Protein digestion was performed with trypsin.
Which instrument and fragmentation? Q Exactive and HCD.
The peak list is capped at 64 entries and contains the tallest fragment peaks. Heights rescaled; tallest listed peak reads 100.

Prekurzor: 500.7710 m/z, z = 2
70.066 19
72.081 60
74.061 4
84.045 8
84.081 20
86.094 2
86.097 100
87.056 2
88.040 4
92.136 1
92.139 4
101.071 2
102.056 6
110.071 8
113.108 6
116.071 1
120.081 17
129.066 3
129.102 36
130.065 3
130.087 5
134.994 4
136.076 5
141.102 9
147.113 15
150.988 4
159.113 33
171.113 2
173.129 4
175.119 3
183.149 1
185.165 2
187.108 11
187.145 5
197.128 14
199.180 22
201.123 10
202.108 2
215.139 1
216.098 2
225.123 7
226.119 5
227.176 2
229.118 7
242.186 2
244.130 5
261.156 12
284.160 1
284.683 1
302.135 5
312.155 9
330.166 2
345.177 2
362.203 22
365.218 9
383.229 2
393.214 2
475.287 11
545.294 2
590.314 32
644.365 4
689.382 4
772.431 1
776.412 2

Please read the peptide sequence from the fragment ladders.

Precursor: m/z 500.7710; charge: 2+; neutral mass: 999.527 Da.

y ions: C-terminus first, starting mass water plus a proton (19.018):
y1 147.113: +128.095 = K
y2 261.156: +114.043 = N
y3 362.203: +101.047 = T
y4 475.287: +113.084 = L/I
y5 590.314: +115.027 = D
y6 689.382: +99.068 = V
y7 776.412: +87.030 = S
Delta (MH+ - last y): 224.12 = an unread stretch

b ladder (N-terminus first), start = proton (1.007):
b? 225.123: +224.116 = an unread stretch
b? 312.155: +87.032 = S

These singly charged ions give only part of the sequence: <224.116>SVDLTNK. Mass does not tell L from I, so L stands for either.

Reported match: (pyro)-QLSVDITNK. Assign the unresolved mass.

224.116 Da is (pyro)-QL, whose residues add up to 224.116.
Calculated mass 999.524 Da; observed 999.527 Da.

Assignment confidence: 99%
Annotation: 72.08: imm V; 74.06: imm T; 84.05: a1; 84.08: imm K-NH3; 86.10: imm L/I; 87.06: imm N; 88.04: imm D; 101.07: imm Q; 129.10: y1-H2O; 130.09: y1-NH3; 147.11: y1; 159.11: int SV-CO; 173.13: int LS-CO; 187.11: int SV; 187.15: int IT-CO; 197.13: a2; 201.12: int LS; 215.14: int IT; 216.10: int TN; 225.12: b2; 229.12: int DI; 244.13: y2-NH3; 261.16: y2; 284.16: a3; 302.14: int SVD; 312.16: b3; 330.17: int DIT; 345.18: y3-NH3; 362.20: y3; 393.21: b4-H2O; 475.29: y4; 590.31: y5; 689.38: y6; 776.41: y7